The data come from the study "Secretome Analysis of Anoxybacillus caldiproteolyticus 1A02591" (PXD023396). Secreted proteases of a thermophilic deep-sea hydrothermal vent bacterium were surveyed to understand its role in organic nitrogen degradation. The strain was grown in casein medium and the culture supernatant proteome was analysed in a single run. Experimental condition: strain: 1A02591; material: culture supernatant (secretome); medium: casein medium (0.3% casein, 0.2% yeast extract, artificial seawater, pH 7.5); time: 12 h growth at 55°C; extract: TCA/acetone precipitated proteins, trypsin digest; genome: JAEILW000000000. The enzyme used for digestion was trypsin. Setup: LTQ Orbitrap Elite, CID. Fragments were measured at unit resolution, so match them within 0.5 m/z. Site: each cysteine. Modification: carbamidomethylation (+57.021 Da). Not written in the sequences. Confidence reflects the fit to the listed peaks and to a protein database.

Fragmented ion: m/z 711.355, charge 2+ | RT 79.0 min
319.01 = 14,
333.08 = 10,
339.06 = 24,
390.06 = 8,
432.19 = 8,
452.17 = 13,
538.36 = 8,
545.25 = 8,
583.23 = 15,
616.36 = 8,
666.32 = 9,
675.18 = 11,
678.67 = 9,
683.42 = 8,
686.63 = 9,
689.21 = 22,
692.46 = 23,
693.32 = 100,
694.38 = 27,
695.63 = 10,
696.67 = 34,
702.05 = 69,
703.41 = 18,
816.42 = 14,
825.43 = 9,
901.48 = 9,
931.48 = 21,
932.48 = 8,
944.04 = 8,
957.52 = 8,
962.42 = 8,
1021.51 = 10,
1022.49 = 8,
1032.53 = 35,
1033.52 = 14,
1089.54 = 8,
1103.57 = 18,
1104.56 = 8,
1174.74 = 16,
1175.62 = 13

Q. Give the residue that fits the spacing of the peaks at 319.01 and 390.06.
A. They sit 71.05 apart, and that matches alanine (A) (residue mass 71.04).

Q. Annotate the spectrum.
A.
* 319.01 = b3
* 333.08 = y3
* 390.06 = b4
* 432.19 = y4
* 545.25 = y5
* 616.36 = y6
* 702.05 = prec-H2O^2
* 703.41 = y7
* 816.42 = y8
* 931.48 = y9
* 932.48 = y9+i
* 962.42 = a10
* 1032.53 = y10
* 1033.52 = y10+i
* 1089.54 = b11
* 1103.57 = y11
* 1104.56 = y11+i
* 1174.74 = y12
* 1175.62 = y12+i

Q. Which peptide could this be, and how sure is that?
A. CSAATDISALVADK
How sure: probable

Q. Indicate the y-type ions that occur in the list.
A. y3, y4, y5, y6, y7, y8, y9, y10, y11 and y12.

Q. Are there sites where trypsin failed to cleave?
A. The peptide contains none.

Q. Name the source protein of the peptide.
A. Pyruvate dehydrogenase E1 component beta subunit (HNR31_002865, A0A7W0BZX4), residues 279 to 292.